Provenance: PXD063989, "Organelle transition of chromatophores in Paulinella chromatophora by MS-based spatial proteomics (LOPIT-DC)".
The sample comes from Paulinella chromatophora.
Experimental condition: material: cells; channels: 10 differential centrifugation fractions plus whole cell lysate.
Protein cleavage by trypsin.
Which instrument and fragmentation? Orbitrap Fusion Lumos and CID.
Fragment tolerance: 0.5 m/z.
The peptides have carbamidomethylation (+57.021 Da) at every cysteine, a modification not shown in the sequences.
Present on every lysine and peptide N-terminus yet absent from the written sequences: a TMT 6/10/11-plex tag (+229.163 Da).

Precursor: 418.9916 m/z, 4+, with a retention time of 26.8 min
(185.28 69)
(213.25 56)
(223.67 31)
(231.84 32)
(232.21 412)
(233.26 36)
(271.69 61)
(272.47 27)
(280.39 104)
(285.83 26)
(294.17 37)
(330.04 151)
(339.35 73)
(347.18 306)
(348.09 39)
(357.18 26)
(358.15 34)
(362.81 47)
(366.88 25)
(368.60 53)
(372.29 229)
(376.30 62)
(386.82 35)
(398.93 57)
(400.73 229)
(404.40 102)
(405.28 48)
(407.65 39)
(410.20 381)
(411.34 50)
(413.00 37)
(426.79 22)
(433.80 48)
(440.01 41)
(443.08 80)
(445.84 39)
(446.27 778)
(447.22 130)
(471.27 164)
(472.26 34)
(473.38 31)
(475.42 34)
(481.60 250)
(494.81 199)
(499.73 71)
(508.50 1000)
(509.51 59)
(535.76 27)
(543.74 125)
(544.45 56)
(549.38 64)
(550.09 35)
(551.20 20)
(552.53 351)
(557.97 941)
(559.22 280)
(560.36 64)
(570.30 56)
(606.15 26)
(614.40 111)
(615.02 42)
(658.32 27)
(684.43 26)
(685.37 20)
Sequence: QLVNHGHVLVN(+0.98)GR [0.98]
Mods: deamidation on N11 | Molecular formula: C70[13C]4H122N23[15N]O20 | Monoisotopic mass: 1671.9372 Da | Error: +0.1 ppm | Share of listed intensity explained: 70% | Cleavages seen: 10 of 12 | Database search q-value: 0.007 | Protein match: 30S ribosomal protein S4 (rps4, B1X5C0) | Position in protein: 111-123 | Neutral mass: 1671.937 Da
Identified fragments: y2 at 232.21, y3 at 347.18, y4 at 446.27, y5 at 559.22, y5²⁺ at 280.39, y8²⁺ at 426.79, y10²⁺ at 552.53, b1 at 358.15, b2 at 471.27, b3 at 570.30, b4 at 684.43, b7²⁺ at 508.50, b8²⁺ at 557.97, b8³⁺ at 372.29, b9²⁺ at 614.40, b9³⁺ at 410.20, b10³⁺ at 443.08, b11³⁺ at 481.60, y4 iso1 at 447.22, b2 iso1 at 472.26, y5 iso1 at 560.36